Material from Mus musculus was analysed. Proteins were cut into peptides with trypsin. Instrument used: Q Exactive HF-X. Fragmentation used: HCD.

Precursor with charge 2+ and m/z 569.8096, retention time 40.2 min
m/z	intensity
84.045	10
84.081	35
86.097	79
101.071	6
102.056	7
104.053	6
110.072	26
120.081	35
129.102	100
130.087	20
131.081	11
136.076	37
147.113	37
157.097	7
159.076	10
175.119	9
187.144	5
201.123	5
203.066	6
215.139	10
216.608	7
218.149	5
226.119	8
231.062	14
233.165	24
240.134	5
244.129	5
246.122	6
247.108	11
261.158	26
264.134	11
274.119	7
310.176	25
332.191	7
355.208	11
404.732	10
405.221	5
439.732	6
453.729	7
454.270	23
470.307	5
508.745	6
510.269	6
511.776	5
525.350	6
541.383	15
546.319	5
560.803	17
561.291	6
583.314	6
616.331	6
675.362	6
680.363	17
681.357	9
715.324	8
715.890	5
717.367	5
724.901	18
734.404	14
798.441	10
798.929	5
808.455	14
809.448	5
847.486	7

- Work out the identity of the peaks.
  129.102 -> y1-H2O, 86.097 -> imm(L/I), 136.076 -> imm(Y), 147.113 -> y1, 84.081 -> imm(K-NH3), 261.158 -> y2, 130.087 -> y1-NH3, 560.803 -> prec-H2O(2+), 734.404 -> y7, 264.134 -> a2, 84.045 -> imm(Q-NH3), 847.486 -> y8, 274.119 -> b2-H2O, 332.191 -> y3, 561.291 -> prec-NH3(2+), 101.071 -> a1, 244.129 -> y2-NH3, 546.319 -> y5, 405.221 -> b3, 717.367 -> y7-NH3

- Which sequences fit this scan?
  QYLSTTLANK (0.99)

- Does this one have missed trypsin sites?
  It has none.